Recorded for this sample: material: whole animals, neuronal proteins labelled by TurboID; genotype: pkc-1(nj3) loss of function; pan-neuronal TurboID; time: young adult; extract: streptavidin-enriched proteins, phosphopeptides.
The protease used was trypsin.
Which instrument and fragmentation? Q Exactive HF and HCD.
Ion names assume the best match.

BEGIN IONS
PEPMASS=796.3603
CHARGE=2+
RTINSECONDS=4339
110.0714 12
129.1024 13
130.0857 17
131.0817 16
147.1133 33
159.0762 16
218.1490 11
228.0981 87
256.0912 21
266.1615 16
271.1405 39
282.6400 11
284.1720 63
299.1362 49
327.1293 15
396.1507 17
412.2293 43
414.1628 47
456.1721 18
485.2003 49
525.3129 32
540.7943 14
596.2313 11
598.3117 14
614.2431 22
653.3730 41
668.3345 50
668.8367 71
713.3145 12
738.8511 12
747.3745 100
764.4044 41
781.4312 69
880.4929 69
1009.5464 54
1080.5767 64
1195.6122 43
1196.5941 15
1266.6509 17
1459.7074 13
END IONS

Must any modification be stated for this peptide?
Yes, record phosphorylation on S3.

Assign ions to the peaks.
y_1 at 147.1133 | y_2 at 284.1720 | y_3 at 412.2293 | y_4 at 525.3129 | y_5 at 653.3730 | y_6 at 781.4312 | y_7 at 880.4929 | y_8 at 1009.5464 | y_9 at 1080.5767 | y_9++ at 540.7943 | y_10 at 1195.6122 | y_10++ at 598.3117 | y_11 at 1266.6509 | b_2 at 159.0762 | y_1-H2O at 129.1024 | y_1-NH3 at 130.0857 | y_2-H2O at 266.1615 | y_6-NH3 at 764.4044 | y_12-H3PO4++ at 668.3345 | b_3-H3PO4 at 228.0981 | b_4-H3PO4 at 299.1362 | b_5-H3PO4 at 414.1628 | b_6-H3PO4 at 485.2003 | b_7-H3PO4 at 614.2431 | b_8-H3PO4 at 713.3145 | a_2 at 131.0817 | prec-H3PO4++ at 747.3745 | imm. H at 110.0714 | y_12-H3PO4++ iso1 at 668.8367

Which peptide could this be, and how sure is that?
SAS[Phospho]ADAEVQQLQHK 99%

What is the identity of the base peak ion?
At m/z 747.3745: prec-H3PO4++, corresponding to the whole peptide after loss of phosphoric acid.

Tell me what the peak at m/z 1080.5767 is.
m/z 1080.5767 is assigned as y_9, that is, the last 9 residues (AEVQQLQHK), charge 1+.

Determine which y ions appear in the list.
y1, y2, y3, y4, y5, y6, y7, y8, y9, y10 and y11.

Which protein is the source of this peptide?
Chromodomain and Helicase Domain protein (chd-7, O61845), residues 329 to 342.